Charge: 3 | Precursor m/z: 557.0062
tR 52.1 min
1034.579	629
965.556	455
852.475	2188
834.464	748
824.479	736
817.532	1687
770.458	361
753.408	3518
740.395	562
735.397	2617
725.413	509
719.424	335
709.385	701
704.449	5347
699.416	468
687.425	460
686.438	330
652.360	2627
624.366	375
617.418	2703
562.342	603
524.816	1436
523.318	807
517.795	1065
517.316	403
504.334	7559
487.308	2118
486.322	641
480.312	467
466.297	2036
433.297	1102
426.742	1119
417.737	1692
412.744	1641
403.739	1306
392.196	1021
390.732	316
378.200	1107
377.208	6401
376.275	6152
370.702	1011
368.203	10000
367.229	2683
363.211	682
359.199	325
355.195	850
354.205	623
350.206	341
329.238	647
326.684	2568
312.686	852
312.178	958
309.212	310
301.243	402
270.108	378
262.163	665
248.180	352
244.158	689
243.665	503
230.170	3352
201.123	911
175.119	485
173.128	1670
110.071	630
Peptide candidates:
#1 [TMT6plex]-HVGETVLSLQK[TMT6plex] (confidence 99%)
PTMs: a TMT 6/10/11-plex tag on the N-terminus and a TMT 6/10/11-plex tag on K11
Elemental formula: C69[13C]8H131N17[15N]2O21
Monoisotopic mass: 1667.9976 Da
Precursor mass error: -0.5 ppm
Share of listed intensity explained: 79%
Bonds covered: 10 of 10
Observed mass: 1667.997 Da
Order not fixed by the main ion series: none
Fragment ions:
368.203 b5-H2O^2
504.334 y2
377.208 b5^2
376.275 y1
704.449 y4
753.408 b5
230.170 intact tag
617.418 y3
367.229 b1
652.360 b4
735.397 b5-H2O
326.684 b4^2
852.475 b6
487.308 y2-NH3
466.297 b2
417.737 b6-H2O^2
817.532 y5
173.128 int TV-CO
426.742 b6^2
517.795 b8-H2O^2
201.123 int TV
523.318 b3
834.464 b6-H2O
824.479 a6
244.158 y2-NH3^2
262.163 b3^2
486.322 y2-H2O
110.071 Imm-H
1034.579 b8-H2O
725.413 a5
687.425 y4-NH3
965.556 b7
624.366 a4
686.438 y4-H2O
309.212 y3^2

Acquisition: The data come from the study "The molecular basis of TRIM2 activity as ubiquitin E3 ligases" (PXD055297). Organisms in this study: Homo sapiens and Mus musculus. Recorded for this sample: method: TMT isobaric labelling, high pH reversed-phase fractionation, nanoLC-MS/MS DDA; fraction: fraction 3. The enzyme used for digestion was trypsin. Method used for fragmentation: HCD.